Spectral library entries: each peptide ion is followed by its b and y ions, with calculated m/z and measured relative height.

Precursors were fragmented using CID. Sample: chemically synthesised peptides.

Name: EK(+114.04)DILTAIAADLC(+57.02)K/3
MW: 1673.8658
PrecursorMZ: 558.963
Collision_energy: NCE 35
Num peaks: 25
307.143 4 y2+
339.168 4 y6++
357.195 1 b5++
395.710 13 y7++
407.719 2 b6++
420.228 9 y3+
431.229 5 y8++
443.237 17 b7++
481.752 7 y9++
499.779 42 b8++
535.254 100 y4+
538.294 2 y10++
570.817 3 b10++
600.299 2 b4+
606.292 64 y5+
628.330 9 b11++
677.329 68 y6+
684.872 3 b12++
713.383 5 b5+
764.887 9 b13++
790.413 13 y7+
814.430 4 b6+
861.450 2 y8+
885.468 25 b7+
998.552 2 b8+

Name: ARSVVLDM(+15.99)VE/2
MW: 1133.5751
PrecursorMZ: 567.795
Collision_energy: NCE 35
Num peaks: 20
228.146 3 b2+
247.129 17 y2+
257.161 4 b5++
315.178 3 b3+
371.216 3 b7++
394.164 13 y3+
414.246 19 b4+
444.734 51 b8++
494.268 100 b9++
509.191 51 y4+
513.314 57 b5+
532.276 16 y9++
622.275 43 y5+
626.398 64 b6+
721.344 21 y6+
741.425 23 b7+
820.412 1 y7+
888.461 57 b8+
907.444 6 y8+
987.529 46 b9+

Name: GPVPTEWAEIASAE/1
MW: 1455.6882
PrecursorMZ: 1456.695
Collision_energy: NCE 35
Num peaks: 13
581.293 3 b6+
767.372 16 b7+
838.409 18 b8+
876.410 5 y8+
967.452 57 b9+
1005.452 3 y9+
1080.536 84 b10+
1106.500 4 y10+
1151.573 100 b11+
1203.553 43 y11+
1238.605 54 b12+
1302.621 2 y12+
1309.642 90 b13+

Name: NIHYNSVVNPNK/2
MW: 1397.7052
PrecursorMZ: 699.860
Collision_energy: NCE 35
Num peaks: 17
358.208 13 y3+
365.193 9 b3+
472.251 13 y4+
528.257 7 b4+
571.320 6 y5+
586.296 100 y10++
642.299 10 b5+
670.388 3 y6+
729.331 2 b6+
757.420 6 y7+
828.400 4 b7+
871.463 21 y8+
927.468 15 b8+
1034.526 31 y9+
1041.511 19 b9+
1171.585 12 y10+
1252.607 2 b11+

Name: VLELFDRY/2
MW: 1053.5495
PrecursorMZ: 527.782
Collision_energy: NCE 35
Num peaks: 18
182.081 14 y1+
213.160 41 b2+
300.642 8 y4++
338.182 6 y2+
342.202 29 b3+
357.184 1 y5++
421.706 7 y6++
437.245 20 b7++
453.209 29 y3+
455.286 30 b4+
478.248 6 y7++
600.278 67 y4+
602.355 15 b5+
713.362 46 y5+
717.382 4 b6+
842.404 100 y6+
873.483 23 b7+
955.488 5 y7+

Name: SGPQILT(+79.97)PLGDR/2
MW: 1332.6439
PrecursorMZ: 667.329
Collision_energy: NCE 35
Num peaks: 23
242.114 2 b3+
290.146 6 y2+
347.167 12 y3+
369.663 5 y6++
370.172 13 b4+
426.205 3 y7++
460.251 4 y4+
483.256 45 b5+
546.776 17 y9++
557.304 86 y5+
595.302 100 y10++
596.340 60 b6+
623.813 10 y11++
738.318 66 y6+
777.354 4 b7+
851.402 90 y7+
874.407 2 b8+
964.486 26 y8+
987.491 4 b9+
1044.513 2 b10+
1092.545 1 y9+
1159.539 6 b11+
1189.598 2 y10+

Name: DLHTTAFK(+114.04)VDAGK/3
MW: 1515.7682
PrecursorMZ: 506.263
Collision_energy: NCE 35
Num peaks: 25
147.113 1 y1+
204.134 8 y2+
229.118 3 b2+
275.171 31 y3+
320.158 2 b6++
366.177 38 b3+
390.198 41 y4+
393.693 5 b7++
439.740 57 y7++
475.259 9 y8++
489.267 100 y5+
514.762 10 b8++
525.783 2 y9++
564.296 10 b9++
568.273 5 b5+
576.306 13 y10++
621.809 36 b10++
639.310 28 b6+
644.836 26 y11++
657.328 9 b11++
685.839 5 b12++
701.378 15 y12++
731.405 17 y6+
786.378 32 b7+
878.473 3 y7+

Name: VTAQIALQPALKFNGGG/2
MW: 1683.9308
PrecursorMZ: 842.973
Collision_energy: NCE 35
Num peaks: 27
304.125 2 y4+
400.219 2 b4+
451.194 4 y5+
513.303 6 b5+
579.289 23 y6+
584.340 10 b6+
617.880 1 b12++
691.414 4 b13++
692.373 6 y7+
697.424 20 b7+
707.396 4 y14++
742.915 3 y15++
748.435 16 b14++
763.410 3 y8+
776.946 16 b15++
793.438 1 y16++
805.457 11 b16++
825.483 66 b8+
860.462 100 y9+
988.521 18 y10+
993.573 4 b10+
1101.605 15 y11+
1106.657 21 b11+
1172.642 16 y12+
1234.752 10 b12+
1285.726 4 y13+
1381.820 7 b13+

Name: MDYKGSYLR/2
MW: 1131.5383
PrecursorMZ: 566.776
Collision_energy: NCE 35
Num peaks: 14
175.119 3 y1+
247.075 8 b2+
288.203 1 y2+
362.211 6 y6++
410.138 6 b3+
443.743 100 y7++
451.266 5 y3+
501.256 16 y8++
538.233 17 b4+
595.254 80 b5+
723.415 16 y6+
886.478 7 y7+
958.434 3 b8+
1001.505 3 y8+

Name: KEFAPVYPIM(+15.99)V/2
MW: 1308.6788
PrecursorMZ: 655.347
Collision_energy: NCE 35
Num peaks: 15
258.145 3 b2+
265.122 15 y2+
405.213 2 b3+
475.258 78 y4+
476.250 50 b4+
523.289 2 b9++
573.303 1 b5+
596.807 51 b10++
638.322 28 y5+
672.372 26 b6+
834.443 38 y7+
835.435 100 b7+
905.480 3 y8+
932.488 2 b8+
1045.572 25 b9+

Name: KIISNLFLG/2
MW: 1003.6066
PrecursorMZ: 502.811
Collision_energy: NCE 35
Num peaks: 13
189.123 14 y2+
242.186 2 b2+
336.192 5 y3+
355.270 12 b3+
408.753 17 b7++
442.302 2 b4+
449.276 3 y4+
465.295 100 b8++
556.345 2 b5+
650.351 8 y6+
669.429 12 b6+
763.435 2 y7+
816.498 53 b7+

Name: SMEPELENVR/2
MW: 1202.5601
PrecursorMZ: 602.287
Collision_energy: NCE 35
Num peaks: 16
219.080 13 b2+
274.187 1 y2+
348.122 30 b3+
388.230 7 y3+
428.730 29 y7++
493.251 19 y8++
517.273 9 y4+
558.771 1 y9++
574.218 3 b5+
630.357 4 y5+
687.302 4 b6+
759.400 2 y6+
816.344 3 b7+
856.452 100 y7+
985.495 14 y8+
1029.456 1 b9+

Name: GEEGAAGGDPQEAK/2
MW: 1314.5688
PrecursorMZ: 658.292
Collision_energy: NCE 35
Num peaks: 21
187.071 2 b2+
218.150 3 y2+
316.114 5 b3+
347.193 2 y3+
373.135 2 b4+
444.173 16 b5+
515.210 33 b6+
565.260 22 y12++
572.231 47 b7+
629.253 8 b8+
629.781 2 y13++
687.331 12 y6+
744.279 57 b9+
801.374 100 y8+
872.411 67 y9+
943.448 8 y10+
969.391 4 b11+
1000.469 13 y11+
1098.433 10 b12+
1129.512 1 y12+
1169.471 11 b13+

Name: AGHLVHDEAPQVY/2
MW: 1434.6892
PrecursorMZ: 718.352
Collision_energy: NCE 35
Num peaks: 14
478.277 2 b5+
506.261 16 y4+
514.251 3 b10++
577.298 3 y5+
578.281 44 b11++
615.336 2 b6+
627.815 100 b12++
654.323 3 y11++
730.363 1 b7+
859.406 4 b8+
930.443 33 b9+
958.427 2 y8+
1027.496 1 b10+
1155.554 4 b11+